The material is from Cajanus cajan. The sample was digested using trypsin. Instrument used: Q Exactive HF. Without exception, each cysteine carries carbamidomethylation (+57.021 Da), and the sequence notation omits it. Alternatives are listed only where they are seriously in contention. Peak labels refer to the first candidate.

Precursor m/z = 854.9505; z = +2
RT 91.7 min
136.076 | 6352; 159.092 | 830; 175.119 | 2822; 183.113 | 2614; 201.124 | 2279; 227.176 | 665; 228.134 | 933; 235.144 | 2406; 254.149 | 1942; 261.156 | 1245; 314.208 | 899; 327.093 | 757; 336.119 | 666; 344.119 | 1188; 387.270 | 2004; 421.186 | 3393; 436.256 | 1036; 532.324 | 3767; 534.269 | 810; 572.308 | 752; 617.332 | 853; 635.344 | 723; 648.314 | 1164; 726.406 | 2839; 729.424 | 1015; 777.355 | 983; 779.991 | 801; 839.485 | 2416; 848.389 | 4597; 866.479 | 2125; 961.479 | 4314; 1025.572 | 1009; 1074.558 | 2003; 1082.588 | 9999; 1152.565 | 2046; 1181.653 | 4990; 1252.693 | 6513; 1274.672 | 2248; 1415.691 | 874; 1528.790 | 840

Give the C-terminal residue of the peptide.
The residue is lysine (K).

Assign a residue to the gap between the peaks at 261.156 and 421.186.
Spacing 160.030 -> cysteine (C) with carbamidomethylation, residue mass 160.031.

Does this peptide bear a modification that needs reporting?
No, there is none to report.

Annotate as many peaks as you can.
261.156 y_2 +NK; 421.186 y_3 +C; 534.269 y_4 +I; 648.314 y_5 +N; 777.355 y_6 +E; 848.389 y_7 +A; 961.479 y_8 +L; 1074.558 y_9 +L; 1274.672 y_11 +SL; 201.124 b_2 +LS; 635.344 b_6; 183.113 b_2-H2O; 254.149 b_3-H2O; 617.332 b_6-H2O; 314.208 internal-SLL; 136.076 Y immonium

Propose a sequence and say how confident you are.
LSAYSLLLAENICNK
Assignment confidence: very strong, 99%
Also possible: none close

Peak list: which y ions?
y2, y3, y4, y5, y6, y7, y8, y9 and y11.